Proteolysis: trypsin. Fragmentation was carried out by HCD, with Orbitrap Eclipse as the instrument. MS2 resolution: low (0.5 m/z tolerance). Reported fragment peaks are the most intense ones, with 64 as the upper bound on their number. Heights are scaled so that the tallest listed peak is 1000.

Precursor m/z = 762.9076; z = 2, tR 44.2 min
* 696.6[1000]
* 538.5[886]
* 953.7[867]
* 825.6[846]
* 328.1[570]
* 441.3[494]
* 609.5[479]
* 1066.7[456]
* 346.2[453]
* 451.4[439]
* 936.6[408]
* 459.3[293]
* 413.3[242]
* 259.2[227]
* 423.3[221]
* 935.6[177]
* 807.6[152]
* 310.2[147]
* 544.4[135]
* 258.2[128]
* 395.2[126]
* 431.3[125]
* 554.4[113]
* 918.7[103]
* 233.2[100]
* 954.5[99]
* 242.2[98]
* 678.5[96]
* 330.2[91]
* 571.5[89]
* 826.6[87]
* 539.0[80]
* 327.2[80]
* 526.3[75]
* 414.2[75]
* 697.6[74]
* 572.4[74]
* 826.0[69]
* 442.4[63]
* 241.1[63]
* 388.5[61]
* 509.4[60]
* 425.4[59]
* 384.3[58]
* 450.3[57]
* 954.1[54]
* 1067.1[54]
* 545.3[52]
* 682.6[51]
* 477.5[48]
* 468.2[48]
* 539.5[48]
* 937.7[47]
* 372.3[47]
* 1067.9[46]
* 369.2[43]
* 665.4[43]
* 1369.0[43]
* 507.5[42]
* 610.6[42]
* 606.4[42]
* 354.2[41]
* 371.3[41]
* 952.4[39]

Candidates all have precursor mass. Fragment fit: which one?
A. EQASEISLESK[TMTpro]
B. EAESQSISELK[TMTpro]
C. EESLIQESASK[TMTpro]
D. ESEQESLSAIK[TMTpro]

EESLIQESASK[TMTpro], listed as C.

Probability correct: 99%
Labelled peaks: 241.1 b2-H2O; 242.2 b2-NH3; 259.2 b2; 328.1 b3-H2O; 346.2 b3; 413.3 y5++; 431.3 a4; 441.3 b4-H2O; 442.4 b4-H2O 13C; 451.4 y1; 459.3 b4; 477.5 y6++; 538.5 y2; 544.4 a5; 554.4 b5-H2O; 572.4 b5; 609.5 y3; 610.6 y3 13C; 678.5 y4-H2O; 682.6 b6-H2O; 696.6 y4; 697.6 y4 13C; 807.6 y5-H2O; 825.6 y5; 935.6 y6-H2O; 936.6 y6-NH3; 937.7 y6-NH3 13C; 953.7 y6; 1066.7 y7